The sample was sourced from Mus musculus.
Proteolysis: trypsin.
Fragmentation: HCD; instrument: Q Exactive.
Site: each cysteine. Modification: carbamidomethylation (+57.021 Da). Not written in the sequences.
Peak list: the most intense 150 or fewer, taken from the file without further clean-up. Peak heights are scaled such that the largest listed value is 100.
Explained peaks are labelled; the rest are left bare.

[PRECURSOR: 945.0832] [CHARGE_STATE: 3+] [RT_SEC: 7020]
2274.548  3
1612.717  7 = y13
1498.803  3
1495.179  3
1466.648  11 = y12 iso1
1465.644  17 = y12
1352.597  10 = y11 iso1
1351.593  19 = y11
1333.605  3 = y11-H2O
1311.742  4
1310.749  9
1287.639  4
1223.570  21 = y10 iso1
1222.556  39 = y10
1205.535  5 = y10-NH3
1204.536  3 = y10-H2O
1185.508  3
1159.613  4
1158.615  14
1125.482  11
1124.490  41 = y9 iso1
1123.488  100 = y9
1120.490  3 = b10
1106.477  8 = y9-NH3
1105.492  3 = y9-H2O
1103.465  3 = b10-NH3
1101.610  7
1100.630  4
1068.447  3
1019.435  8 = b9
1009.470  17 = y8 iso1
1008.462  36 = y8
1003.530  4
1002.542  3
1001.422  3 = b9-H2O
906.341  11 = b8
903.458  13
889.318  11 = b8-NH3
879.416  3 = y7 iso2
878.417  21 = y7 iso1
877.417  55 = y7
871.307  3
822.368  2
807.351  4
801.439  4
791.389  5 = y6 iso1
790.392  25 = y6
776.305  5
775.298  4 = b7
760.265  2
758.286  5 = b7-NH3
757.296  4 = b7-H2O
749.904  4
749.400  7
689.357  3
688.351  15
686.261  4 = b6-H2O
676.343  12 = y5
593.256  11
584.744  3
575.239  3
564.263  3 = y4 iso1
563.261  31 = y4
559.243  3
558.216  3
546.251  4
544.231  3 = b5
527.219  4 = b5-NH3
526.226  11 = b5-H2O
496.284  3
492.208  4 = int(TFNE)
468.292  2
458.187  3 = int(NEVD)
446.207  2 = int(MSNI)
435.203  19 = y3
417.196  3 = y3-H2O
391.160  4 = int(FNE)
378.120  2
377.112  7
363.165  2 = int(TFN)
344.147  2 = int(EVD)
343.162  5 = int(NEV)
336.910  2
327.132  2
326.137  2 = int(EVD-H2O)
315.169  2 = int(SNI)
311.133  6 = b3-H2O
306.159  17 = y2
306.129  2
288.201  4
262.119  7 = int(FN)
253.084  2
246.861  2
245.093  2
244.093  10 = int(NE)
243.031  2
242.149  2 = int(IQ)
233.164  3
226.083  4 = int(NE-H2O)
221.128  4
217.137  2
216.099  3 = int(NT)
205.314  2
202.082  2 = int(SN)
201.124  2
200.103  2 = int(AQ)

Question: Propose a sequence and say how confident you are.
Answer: EAQNTCAMLTTFNEVDMSNIQEMR - confident, 99%

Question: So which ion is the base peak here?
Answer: The m/z 1123.488 peak is y9, meaning the last 9 residues (DMSNIQEMR), charge 1+.

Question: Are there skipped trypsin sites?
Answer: No, none.